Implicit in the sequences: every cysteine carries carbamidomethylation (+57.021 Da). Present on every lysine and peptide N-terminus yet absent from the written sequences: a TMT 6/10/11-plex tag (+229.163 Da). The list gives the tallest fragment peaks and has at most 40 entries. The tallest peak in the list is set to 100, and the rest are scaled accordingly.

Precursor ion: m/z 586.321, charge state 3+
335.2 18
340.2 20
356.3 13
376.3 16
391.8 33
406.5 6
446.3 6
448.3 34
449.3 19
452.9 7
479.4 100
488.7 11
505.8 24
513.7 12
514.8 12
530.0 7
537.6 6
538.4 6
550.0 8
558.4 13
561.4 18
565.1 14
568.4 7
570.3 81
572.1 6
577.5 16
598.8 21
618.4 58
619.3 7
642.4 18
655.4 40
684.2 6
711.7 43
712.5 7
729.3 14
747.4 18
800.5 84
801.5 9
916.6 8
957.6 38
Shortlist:
- ESPVSAPLEGLICR [99%]
Mods: only the fixed ones
Formula: C73[13C]4H130N19[15N]O24S
Backbone bonds with an ion: 9 of 13
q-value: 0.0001
Source protein: Nuclear receptor corepressor 1 (NCOR1, O75376)
Location: 1262-1275
Protein's organism: Homo sapiens
Neutral mass: 1755.941 Da
Assigned peaks: 335.2 y2 | 446.3 b2 | 448.3 y3 | 479.4 y8^2+ | 505.8 b8^2+ or y9-H2O^2+ | 558.4 y10^2+ | 561.4 y4 | 570.3 b9^2+ | 598.8 b10^2+ or y11-H2O^2+ | 618.4 y5 | 619.3 y5 isotope | 642.4 b4 | 655.4 b11^2+ | 711.7 b12^2+ | 729.3 b5 | 747.4 y6 | 800.5 b6 | 801.5 b6 isotope | 957.6 y8

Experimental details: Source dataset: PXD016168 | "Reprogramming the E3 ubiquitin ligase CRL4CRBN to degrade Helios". Biological source: Homo sapiens. Experimental condition: run type: fraction series; strain: Jurkat; material: cells; health: T-cell acute lymphoblastic leukemia cell line; time: 4 hours; tmt channels: vehicle (DMSO) x3, ALV1 1 µM, ALV2 1 µM; fraction: 10. Digestion: trypsin. MS/MS on Orbitrap Fusion Lumos, fragmentation by CID. MS2 resolution: low (0.5 m/z tolerance).